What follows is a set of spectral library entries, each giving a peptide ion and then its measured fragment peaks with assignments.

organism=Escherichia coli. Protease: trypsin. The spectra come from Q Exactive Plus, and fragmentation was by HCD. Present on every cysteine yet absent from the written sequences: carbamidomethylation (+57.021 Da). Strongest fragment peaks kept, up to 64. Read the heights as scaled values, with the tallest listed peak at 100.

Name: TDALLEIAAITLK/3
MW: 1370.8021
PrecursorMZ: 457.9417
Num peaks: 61
96.821 17
102.055 37 Imm-E
110.071 19
115.086 7 int(AA-CO)
120.081 8
129.102 41 y1-H2O+
130.050 4
130.086 8 y1-NH3+
136.076 8
143.081 5 int(AA)
147.113 23 y1+
154.567 4
157.133 25 int(AL-CO)
171.076 5
173.092 5
185.128 26 int(AL)
187.069 5 int(DA)
187.107 8
187.144 7 int(IT-CO)
189.086 6 a2+
197.128 7 int(IT-H2O)
199.181 7 int(LL-CO)
215.139 17 int(IT)
217.082 23 b2+
227.174 7 int(LL)
243.133 21 int(LE)
245.586 4
260.197 27 y2+
268.168 6 int(AIT-H2O)
286.174 7 int(AIT)
288.119 50 b3+
300.153 7 int(DAL)
339.200 6
357.214 8 int(AAIT)
361.245 41 y3+
373.206 17 a4+
383.191 8 b4-H2O+
401.203 37 b4+
414.819 5
442.300 4
452.286 9
470.296 6
474.327 30 y4+
485.224 5
496.276 8 b5-H2O+
512.233 6
514.285 15 b5+
530.244 19
545.364 68 y5+
615.331 7 a6+
616.402 100 y6+
617.807 4
625.317 9 b6-H2O+
629.893 4
643.327 21 b6+
644.319 7
729.481 23 y7+
814.497 4
858.515 5
1382.870 5
1414.894 5
Probability correct: 99%

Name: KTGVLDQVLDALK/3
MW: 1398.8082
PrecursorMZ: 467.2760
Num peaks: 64
96.819 7
101.071 12 Imm-Q
102.055 3
120.081 24
129.066 9
129.102 41 y1-H2O+
130.086 20 y1-NH3+
133.061 4
136.076 14
141.102 8
143.118 4
147.113 37 y1+
157.133 3
169.097 7
173.129 3
183.113 7
185.165 4 int(VL-CO)
187.071 3 int(DA)
201.123 8 int(LD-CO)
213.160 3 int(VL)
215.141 3
217.134 10
229.118 15 int(LD)
234.124 12
244.092 15 int(DQ)
245.129 9
258.144 7 int(TGV)
260.197 20 y2+
300.155 33 int(LDA)
307.679 4 b6++
331.234 23 y3+
347.229 8
368.227 4 b4-H2O+
371.227 7 int(TGVL)
384.734 4 y7-H2O++
386.241 42 b4+
389.726 9
396.223 10
399.222 4 int(VLDA)
413.239 3 int(LDAL)
422.240 3
445.756 9
446.260 36 y4+
460.315 3
471.332 3 a5+
499.323 24 b5+
559.346 100 y5+
589.342 9
614.350 23 b6+
631.376 22
658.413 34 y6+
672.427 12
687.405 5
688.395 3
704.377 6
724.395 8 b7-H2O+
725.385 3 b7-NH3+
742.408 28 b7+
761.400 11
769.440 11 y7-NH3+
786.472 3 y7+
835.470 10
841.471 7 b8+
862.397 7
Probability correct: 99%

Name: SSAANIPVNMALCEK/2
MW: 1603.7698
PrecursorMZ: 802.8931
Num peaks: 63
117.946 5
120.081 3
129.066 3
129.102 8 y1-H2O+
130.087 3 y1-NH3+
136.076 22
147.113 3 y1+
175.119 11
186.088 2 int(AN)
200.139 3 int(NI-CO)
201.124 3
205.156 2
213.936 2
228.098 12 b3-H2O+
228.135 3 int(NI)
231.098 4
236.145 2
242.150 2
243.133 2
246.109 7 b3+
257.124 4 int(AAN)
276.156 2 y2+
298.139 3
315.133 4
317.147 3 b4+
386.168 3
396.149 3
414.163 11 b5-NH3+
431.189 10 b5+
436.189 4 y3+
499.255 3
508.258 3
509.236 9
516.277 3 a6+
527.245 10 b6-NH3+
544.273 15 b6+
549.269 4 y4+
554.263 2
594.305 3
595.300 5
597.310 3
620.315 3 y5+
688.378 2
751.339 3 y6+
766.356 2
767.354 5
768.357 8
785.411 3
865.391 4 y7+
895.388 3
897.397 4
899.414 7
964.466 3 y8+
970.448 3
995.469 4
997.477 3
1003.577 3
1061.511 100 y9+
1061.734 4
1125.520 2
1174.590 9 y10+
1288.630 3 y11+
1391.633 3
Probability correct: 99%

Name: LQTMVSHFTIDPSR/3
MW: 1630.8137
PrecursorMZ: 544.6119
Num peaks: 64
84.045 2 Imm-Q-NH3
84.081 3
86.097 54 Imm-L/I
88.040 2 Imm-D
96.822 2
110.071 7 Imm-H
120.081 9 Imm-F
129.103 5
131.118 15
136.075 3
141.102 2
143.118 5
147.113 4
157.097 3
157.134 2
173.128 21
175.119 5 y1+
183.113 4
201.123 100
205.100 4
208.097 3
225.098 3
225.123 6 b2-NH3+
226.155 2
229.118 22
233.095 5
242.149 10 b2+
244.165 18
247.111 2
284.162 2
312.155 16
315.202 5 a3+
318.149 2 int(MVS)
330.166 9
330.691 3
341.194 2 y3-H2O+
346.179 3
359.203 36 y3+
383.229 2
411.223 6
414.272 4
417.215 3
428.249 2
429.226 2
474.228 3 y4+
497.309 2
516.288 2
527.258 3
530.266 4 y9++
535.798 3
538.242 2
546.293 2
561.304 6
596.377 9
617.334 2
660.374 32
688.363 7 y6+
695.446 3
695.839 5 y12++
759.442 13
796.493 12
826.405 2
835.424 7 y7+
860.490 25
Probability correct: 99%

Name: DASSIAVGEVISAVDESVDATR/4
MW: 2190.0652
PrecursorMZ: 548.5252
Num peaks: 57
159.077 43 a2+
159.112 5
171.112 6 int(AV)
173.129 4 int(SI-CO)
175.119 17 y1+
183.113 6 int(SI-H2O)
185.129 4 int(IA)
185.165 5 int(VI-CO)
187.072 35 b2+
187.110 4
197.128 4
201.123 8 int(SI)
213.160 5 int(VI)
215.103 7 int(VD)
229.119 5 int(EV)
243.667 3
245.077 8 int(DE)
250.763 3
254.150 14 int(SIA-H2O)
258.146 8 int(SAV)
259.141 5 y2-NH3+
270.145 5
272.161 5 int(SIA)
274.103 7 b3+
276.167 8 y2+
286.141 21 int(VGE)
314.101 5
325.114 9
327.127 4
330.538 4
343.125 16 b4-H2O+
343.734 4
346.661 4
347.204 40 y3+
353.219 4
369.179 4
444.220 4 y4-H2O+
456.212 18 b5-H2O+
462.231 100 y4+
468.247 6
545.258 5 b6+
561.301 23 y5+
626.320 6 b7-H2O+
644.330 4 b7+
648.333 39 y6+
690.362 5
718.376 5
759.367 4 y7-H2O+
777.375 14 y7+
830.388 5 b9+
892.401 49 y8+
929.458 5 b10+
991.469 14 y9+
1062.504 6 y10+
1149.545 17 y11+
1262.663 5
1314.463 4
Probability correct: 99%

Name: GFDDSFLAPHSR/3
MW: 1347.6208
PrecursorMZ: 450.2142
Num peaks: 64
101.071 3
102.055 8
104.053 4
110.072 23 Imm-H
120.081 100 Imm-F
129.102 53
130.086 6
136.076 21
141.102 4
143.118 9
147.113 10
157.133 9 int(LA-CO)
166.061 4
171.113 12
173.129 5
175.119 14 y1+
177.102 83 a2+
183.150 4
185.056 5
185.128 5 int(LA)
185.165 5
186.124 5
187.144 4
197.128 3
201.123 5
204.135 6
205.097 13 b2+
207.113 6
223.156 4
231.061 9 int(DD)
235.119 8 int(PH)
246.181 3
248.635 6 y4++
251.151 4
261.160 4 int(FL)
263.102 4 int(FD)
284.196 5
300.082 12 int(DDS-H2O)
307.708 3
318.094 10 int(DDS)
332.123 5
341.193 4
348.191 4 int(SFL)
389.249 3
399.208 5 y3+
402.270 6
439.254 5
447.146 7
496.262 53 y4+
517.298 9
518.295 5
522.941 3
567.300 36 y5+
602.319 4
616.366 16
648.352 6
678.352 6
680.384 20 y6+
729.450 8
730.395 5
745.399 5
749.367 3
786.471 40
827.444 6
Probability correct: 99%